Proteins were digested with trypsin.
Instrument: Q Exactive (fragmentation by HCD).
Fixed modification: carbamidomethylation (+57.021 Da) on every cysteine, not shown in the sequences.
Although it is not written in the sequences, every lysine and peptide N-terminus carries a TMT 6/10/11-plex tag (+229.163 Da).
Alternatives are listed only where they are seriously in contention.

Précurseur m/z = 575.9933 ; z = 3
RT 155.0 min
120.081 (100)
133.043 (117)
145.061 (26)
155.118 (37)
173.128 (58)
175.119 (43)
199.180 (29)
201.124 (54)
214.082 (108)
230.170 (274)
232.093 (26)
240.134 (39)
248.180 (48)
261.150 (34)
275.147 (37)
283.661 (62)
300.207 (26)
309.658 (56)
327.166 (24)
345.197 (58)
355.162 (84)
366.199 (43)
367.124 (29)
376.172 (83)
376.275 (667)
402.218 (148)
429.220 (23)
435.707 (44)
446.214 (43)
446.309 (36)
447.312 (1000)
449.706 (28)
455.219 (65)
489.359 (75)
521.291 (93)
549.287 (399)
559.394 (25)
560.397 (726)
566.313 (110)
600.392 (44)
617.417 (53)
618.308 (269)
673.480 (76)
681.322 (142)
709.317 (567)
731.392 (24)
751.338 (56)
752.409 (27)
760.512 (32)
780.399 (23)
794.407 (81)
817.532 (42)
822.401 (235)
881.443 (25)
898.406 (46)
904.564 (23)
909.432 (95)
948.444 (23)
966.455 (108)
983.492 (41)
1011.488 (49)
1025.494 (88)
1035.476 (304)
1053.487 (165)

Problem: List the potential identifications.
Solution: DGFCLSGSILAK
Confidence: 0.99

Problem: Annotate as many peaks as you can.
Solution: {"immonium F": 120.081, "immonium C(cam)": 133.043, "internal SG": 145.061, "internal LS-CO": 173.128, "internal LS": 201.124, "internal SGS-H2O": 214.082, "cleaved tag": 230.170, "internal SGS": 232.093, "b1": 345.197, "y1": 376.275, "b2": 402.218, "y2": 447.312, "a3": 521.291, "b3": 549.287, "y3": 560.397, "y4": 673.480, "a4": 681.322, "b4": 709.317, "y5": 760.512, "a5": 794.407, "y6": 817.532, "b5": 822.401, "a6": 881.443, "y7": 904.564, "b6": 909.432, "b7-H2O": 948.444, "b7": 966.455, "a8": 1025.494, "b8-H2O": 1035.476, "b8": 1053.487}

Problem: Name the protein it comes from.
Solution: Oxysterol-binding protein-related protein 8 (OSBPL8, Q9BZF1), residues 528 to 539.

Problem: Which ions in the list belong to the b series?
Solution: b1, b2, b3, b4, b5, b6, b7 and b8.